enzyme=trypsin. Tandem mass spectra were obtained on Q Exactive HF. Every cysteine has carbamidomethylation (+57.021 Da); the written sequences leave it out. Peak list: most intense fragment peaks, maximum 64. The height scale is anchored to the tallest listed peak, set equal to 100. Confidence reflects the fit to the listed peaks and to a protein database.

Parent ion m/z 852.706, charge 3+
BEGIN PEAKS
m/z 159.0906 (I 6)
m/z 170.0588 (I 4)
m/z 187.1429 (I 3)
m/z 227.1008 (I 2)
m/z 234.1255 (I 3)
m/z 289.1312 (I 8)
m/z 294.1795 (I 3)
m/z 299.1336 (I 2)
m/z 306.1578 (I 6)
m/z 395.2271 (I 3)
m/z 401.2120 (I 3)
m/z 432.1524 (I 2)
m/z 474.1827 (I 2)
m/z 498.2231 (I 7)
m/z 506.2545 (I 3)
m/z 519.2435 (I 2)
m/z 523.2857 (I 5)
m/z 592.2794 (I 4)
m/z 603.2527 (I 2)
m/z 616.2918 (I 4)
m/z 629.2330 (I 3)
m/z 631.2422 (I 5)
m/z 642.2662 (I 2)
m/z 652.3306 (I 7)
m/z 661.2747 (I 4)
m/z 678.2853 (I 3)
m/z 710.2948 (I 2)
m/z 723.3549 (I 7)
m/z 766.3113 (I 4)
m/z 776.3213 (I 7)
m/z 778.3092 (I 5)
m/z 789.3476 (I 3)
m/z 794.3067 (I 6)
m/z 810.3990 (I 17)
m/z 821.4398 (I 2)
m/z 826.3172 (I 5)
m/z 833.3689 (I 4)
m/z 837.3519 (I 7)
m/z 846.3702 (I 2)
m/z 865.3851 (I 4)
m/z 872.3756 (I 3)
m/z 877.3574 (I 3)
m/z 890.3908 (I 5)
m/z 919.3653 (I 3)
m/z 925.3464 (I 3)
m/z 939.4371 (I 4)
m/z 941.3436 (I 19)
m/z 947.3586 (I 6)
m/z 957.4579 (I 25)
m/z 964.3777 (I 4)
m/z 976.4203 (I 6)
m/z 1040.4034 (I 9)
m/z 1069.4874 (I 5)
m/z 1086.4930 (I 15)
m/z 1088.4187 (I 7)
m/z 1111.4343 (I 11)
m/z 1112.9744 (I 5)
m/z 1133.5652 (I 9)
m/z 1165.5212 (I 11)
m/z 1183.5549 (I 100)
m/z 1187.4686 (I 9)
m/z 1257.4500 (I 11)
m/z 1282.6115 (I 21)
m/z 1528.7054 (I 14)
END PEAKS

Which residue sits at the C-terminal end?
Lysine (K).

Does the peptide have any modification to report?
Yes. Reportable: oxidation on M9.

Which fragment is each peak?
159.0906 Imm-W, 227.1008 int(PE), 294.1795 y2, 306.1578 a2, 395.2271 y3, 474.1827 b7-NH3++, 506.2545 y4-NH3, 523.2857 y4, 592.2794 y10++, 629.2330 b9-NH3++, 652.3306 y5, 661.2747 int(PEFSAE), 678.2853 b10-H2O++, 723.3549 y6, 810.3990 y7, 865.3851 y14++, 939.4371 y8-H2O, 947.3586 b7-NH3, 957.4579 y8, 964.3777 b7, 1069.4874 y9-NH3, 1086.4930 y9, 1165.5212 y10-H2O, 1183.5549 y10, 1257.4500 b9-NH3, 1282.6115 y11

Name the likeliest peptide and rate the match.
WFDTNYHYM[Oxidation]VPEFSAEQTFK
Match confidence: 99%
Other contenders: none

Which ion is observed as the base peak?
m/z 1183.5549 corresponds to y10, i.e. the last 10 residues (PEFSAEQTFK), charge 1+.

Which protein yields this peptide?
5-methyltetrahydropteroyltriglutamate--homocysteine S-methyltransferase (PPAR00522_LOCUS6265, A0A7S0UVU7, Polytomella parva), residues 124 to 143 (not unique: other genes encoding it, 1).

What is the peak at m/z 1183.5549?
The peak at m/z 1183.5549 comes from y10, that is, the last 10 residues (PEFSAEQTFK), charge 1+.